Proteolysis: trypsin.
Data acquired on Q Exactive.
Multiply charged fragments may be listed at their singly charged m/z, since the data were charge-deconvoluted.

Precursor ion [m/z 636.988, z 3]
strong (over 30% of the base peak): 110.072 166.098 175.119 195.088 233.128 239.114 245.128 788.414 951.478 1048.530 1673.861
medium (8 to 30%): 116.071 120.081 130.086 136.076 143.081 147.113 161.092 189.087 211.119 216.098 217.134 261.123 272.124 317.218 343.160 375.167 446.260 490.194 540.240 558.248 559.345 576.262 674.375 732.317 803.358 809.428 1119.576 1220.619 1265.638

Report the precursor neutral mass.
Using (m/z − 1.00728) × 3, the mass is 1907.942 Da.

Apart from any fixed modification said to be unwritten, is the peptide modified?
No modifications to list.

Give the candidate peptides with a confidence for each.
STTANTLTAPYNDLEAVK (very strong)

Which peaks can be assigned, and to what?
130.086 = y1-NH3, 136.076 = immonium Y, 147.113 = y1, 161.092 = a2, 189.087 = b2, 216.098 = internal-NT, 233.128 = internal-PY-CO, 261.123 = internal-PY, 272.124 = b3-H2O, 317.218 = y3, 343.160 = b4-H2O, 375.167 = internal-PYN, 446.260 = y4, 490.194 = internal-PYND, 558.248 = b6-H2O, 559.345 = y5, 576.262 = b6, 674.375 = y6, 732.317 = internal-PYNDLE, 788.414 = y7, 951.478 = y8, 1048.530 = y9, 1119.576 = y10, 1220.619 = y11

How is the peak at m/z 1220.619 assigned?
m/z 1220.619, ion y11, the last 11 residues (TAPYNDLEAVK), charge 1+.